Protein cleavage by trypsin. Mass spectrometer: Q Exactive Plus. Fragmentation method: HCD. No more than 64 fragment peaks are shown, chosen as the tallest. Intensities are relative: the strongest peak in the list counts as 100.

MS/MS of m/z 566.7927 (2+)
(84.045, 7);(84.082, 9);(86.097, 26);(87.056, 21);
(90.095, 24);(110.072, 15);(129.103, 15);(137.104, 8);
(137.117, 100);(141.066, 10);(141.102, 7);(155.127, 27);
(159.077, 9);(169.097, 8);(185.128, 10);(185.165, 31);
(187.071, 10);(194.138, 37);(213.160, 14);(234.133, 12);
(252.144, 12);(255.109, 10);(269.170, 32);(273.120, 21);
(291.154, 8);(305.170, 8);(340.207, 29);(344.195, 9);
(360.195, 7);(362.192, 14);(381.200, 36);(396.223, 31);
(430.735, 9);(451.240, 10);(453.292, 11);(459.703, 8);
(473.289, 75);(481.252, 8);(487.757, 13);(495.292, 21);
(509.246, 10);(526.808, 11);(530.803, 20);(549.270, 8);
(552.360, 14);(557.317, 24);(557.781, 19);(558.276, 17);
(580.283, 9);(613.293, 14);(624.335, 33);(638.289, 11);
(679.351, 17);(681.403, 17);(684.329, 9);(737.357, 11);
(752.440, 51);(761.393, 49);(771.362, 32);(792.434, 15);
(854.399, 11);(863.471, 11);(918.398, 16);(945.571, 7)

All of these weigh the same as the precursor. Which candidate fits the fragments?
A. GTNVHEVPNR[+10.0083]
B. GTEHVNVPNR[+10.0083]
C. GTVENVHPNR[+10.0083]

A: GTNVHEVPNR[+10.0083].

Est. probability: 0.99
Marked peaks:
- 84.045: imm(E-H2O)
- 87.056: imm(N)
- 110.072: imm(H)
- 141.066: b2-H2O
- 159.077: b2
- 185.128: y1
- 255.109: b3-H2O
- 273.120: b3
- 381.200: y6^2
- 396.223: y3
- 430.735: y7^2
- 481.252: a5
- 487.757: y8^2
- 495.292: y4
- 509.246: b5
- 557.781: precursor-H2O^2
- 558.276: precursor-NH3^2
- 624.335: y5
- 638.289: b6
- 737.357: b7
- 761.393: y6